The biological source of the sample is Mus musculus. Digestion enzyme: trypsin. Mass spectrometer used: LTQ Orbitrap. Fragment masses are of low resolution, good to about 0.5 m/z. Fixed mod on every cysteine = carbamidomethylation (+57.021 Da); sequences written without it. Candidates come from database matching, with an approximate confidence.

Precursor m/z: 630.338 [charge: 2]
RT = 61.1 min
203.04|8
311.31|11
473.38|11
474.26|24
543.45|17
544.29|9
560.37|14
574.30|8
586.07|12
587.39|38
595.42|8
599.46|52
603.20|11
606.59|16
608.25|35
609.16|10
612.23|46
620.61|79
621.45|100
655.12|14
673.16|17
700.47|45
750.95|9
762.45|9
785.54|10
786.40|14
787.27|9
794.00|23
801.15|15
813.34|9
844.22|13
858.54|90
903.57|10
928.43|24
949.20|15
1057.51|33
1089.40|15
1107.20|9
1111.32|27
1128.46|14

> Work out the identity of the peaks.
y3 +GTK(+6): 311.31
y4 +Y: 474.26
y5 +L: 587.39
y6 +I: 700.47
y7 +L: 813.34
y8 +D: 928.43
y9 +E: 1057.51
y10 +A: 1128.46
b2 +MA: 203.04
b5 +EDL: 560.37
b6 +I: 673.16
b7 +L: 786.40
b10-H2O: 1089.40
precursor-H2O++: 621.45
b7 isotope: 787.27

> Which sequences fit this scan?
{"MAEDLILYGTK(+6)": 0.99}

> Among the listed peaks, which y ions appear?
y3, y4, y5, y6, y7, y8, y9 and y10.

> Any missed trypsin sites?
No missed sites.

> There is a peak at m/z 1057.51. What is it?
m/z 1057.51 represents y9, namely the last 9 residues (EDLILYGTK), charge 1+.

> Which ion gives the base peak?
m/z 621.45: precursor-H2O++, the whole peptide after loss of water.